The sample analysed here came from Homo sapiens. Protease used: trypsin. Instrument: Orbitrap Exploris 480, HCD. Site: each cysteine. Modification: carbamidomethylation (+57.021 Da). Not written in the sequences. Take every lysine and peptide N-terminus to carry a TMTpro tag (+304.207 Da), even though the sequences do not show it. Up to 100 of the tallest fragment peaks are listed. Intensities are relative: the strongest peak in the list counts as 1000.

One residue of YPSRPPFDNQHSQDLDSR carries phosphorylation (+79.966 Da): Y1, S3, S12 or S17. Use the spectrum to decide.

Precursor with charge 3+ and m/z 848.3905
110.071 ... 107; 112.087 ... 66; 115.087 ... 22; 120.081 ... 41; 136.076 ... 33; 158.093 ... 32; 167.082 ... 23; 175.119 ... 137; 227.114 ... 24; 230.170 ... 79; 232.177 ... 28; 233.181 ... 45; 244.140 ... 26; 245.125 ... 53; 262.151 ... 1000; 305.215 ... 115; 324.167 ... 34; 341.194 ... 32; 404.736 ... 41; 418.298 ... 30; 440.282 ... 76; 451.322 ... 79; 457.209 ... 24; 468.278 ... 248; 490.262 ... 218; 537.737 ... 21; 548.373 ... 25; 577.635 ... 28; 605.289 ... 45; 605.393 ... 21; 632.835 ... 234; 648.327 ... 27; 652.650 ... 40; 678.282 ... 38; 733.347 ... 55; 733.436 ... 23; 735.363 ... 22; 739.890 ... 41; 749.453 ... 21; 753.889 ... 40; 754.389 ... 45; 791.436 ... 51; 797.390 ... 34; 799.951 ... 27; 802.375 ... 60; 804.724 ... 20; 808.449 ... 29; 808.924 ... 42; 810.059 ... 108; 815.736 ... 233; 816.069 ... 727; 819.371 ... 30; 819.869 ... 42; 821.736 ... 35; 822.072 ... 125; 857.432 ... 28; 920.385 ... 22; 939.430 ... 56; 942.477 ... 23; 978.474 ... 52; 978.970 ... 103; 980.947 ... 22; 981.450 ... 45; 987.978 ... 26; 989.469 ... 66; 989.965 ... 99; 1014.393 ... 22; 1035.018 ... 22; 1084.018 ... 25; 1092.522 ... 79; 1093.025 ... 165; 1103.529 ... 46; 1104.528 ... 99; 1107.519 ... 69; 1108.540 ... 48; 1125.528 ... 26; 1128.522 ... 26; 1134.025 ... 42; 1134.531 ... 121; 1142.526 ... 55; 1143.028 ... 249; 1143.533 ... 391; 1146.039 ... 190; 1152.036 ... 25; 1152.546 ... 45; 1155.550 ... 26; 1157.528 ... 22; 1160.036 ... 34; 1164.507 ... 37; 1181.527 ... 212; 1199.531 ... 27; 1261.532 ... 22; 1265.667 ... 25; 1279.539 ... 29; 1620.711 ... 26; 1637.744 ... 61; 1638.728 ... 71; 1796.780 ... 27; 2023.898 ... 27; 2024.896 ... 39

Modified at S12: YPSRPPFDNQHS[Phospho]QDLDSR. The modification must be on S12, not on S17, to fit y2+ at 262.151, y4+ at 490.262 and y6+ at 733.347. Placement on S12 fits b4++ at 404.736, b8++ at 632.835 and b10++ at 753.889; placement on S3 does not. ion(s): b4++ at 404.736, b1+ at 468.278 and b8++ at 632.835 | fits: S12 | does not fit: Y1.

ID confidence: confident
Interpreted peaks: 110.07 [Imm-H], 112.09 [Imm-R-NH3], 120.08 [Imm-F], 136.08 [Imm-Y], 158.09 [y1-NH3+], 175.12 [y1+], 244.14 [y2-H2O+], 245.13 [y2-NH3+], 262.15 [y2+], 305.22 [tag ion], 341.19 [internal PSR], 404.74 [b4++], 440.28 [a1+], 457.21 [internal PPFD], 468.28 [b1+], 490.26 [y4+], 605.29 [y5+], 632.84 [b8++], 733.35 [y6+], 753.89 [b10++], 754.39 [b10++ iso1], 791.44 [b4-NH3+], 802.38 [y7-H3PO4+], 815.74 [parent-H3PO4+++], 819.37 [y14-H3PO4++], 819.87 [y14-H3PO4++ iso1], 939.43 [y8-H3PO4+], 978.47 [b14-H3PO4++], 978.97 [b14-H3PO4++ iso1], 989.47 [y17-H3PO4++], 989.97 [y17-H3PO4++ iso1], 1035.02 [b15-H3PO4++], 1092.52 [b16-H3PO4++], 1093.03 [b16-H3PO4++ iso1], 1181.53 [y10-H3PO4+], 1637.74 [y14-H3PO4+]